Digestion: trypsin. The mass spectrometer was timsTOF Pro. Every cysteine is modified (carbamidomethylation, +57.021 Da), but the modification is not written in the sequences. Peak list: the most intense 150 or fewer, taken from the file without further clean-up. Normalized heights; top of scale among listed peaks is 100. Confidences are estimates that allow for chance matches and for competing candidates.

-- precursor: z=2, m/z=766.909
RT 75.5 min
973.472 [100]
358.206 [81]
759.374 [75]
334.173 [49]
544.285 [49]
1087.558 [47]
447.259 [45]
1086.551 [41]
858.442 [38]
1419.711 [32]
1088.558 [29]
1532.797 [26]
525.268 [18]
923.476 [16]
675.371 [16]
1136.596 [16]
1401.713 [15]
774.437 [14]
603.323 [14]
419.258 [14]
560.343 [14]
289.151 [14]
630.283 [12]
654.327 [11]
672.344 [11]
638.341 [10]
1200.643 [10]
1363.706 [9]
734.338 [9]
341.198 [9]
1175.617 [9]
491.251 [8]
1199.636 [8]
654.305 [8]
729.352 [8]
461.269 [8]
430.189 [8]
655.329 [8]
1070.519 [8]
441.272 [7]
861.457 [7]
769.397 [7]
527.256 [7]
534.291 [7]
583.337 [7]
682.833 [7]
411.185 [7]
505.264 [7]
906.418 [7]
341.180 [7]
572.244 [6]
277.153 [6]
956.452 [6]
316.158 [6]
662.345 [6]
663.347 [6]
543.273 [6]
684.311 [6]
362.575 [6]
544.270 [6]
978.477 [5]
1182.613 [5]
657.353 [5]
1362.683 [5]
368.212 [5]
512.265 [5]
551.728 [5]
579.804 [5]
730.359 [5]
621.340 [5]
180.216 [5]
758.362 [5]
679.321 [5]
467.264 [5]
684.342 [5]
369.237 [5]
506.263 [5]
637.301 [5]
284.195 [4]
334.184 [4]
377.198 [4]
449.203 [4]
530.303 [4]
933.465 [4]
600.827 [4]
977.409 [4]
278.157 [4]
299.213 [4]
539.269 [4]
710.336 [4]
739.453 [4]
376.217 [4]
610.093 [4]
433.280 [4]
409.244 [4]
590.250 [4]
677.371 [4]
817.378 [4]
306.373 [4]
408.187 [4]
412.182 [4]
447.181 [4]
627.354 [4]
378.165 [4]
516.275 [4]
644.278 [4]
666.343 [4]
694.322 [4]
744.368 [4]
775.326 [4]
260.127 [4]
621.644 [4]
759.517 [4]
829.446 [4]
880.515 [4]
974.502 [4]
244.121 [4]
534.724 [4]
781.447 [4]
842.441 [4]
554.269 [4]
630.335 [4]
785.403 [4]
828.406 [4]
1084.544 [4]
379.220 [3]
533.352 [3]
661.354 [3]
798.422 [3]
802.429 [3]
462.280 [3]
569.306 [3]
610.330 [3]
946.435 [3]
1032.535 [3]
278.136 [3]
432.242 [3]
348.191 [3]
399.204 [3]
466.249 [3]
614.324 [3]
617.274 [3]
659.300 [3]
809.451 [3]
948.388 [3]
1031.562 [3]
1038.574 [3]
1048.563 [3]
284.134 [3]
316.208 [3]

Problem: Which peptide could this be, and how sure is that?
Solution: AVYLLDVSQWPNK
Est. probability: 99%

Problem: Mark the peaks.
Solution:
y8 973.47
y3 358.21
y6 759.37
b3 334.17
y4 544.29
y9 iso1 1087.56
b4 447.26
y9 1086.55
y7 858.44
y9 iso2 1088.56
precursor 1532.80
b6 675.37
b7 774.44
b5 560.34
y5 672.34
y10 iso1 1200.64
b10 1175.62
y10 1199.64
internal DVSQ 430.19
b8 861.46
y4-NH3 527.26
internal YLLD 505.26
y3-NH3 341.18
internal YL 277.15
y8-NH3 956.45
y10-NH3 1182.61
b6-H2O 657.35
y11 1362.68
internal YLLD iso1 506.26
Likely also present: LPWNVGVLNYETK [z=2] - y3 377.20, b5 610.33, y5 654.31, y8 923.48, y10 1136.60, y12 1419.71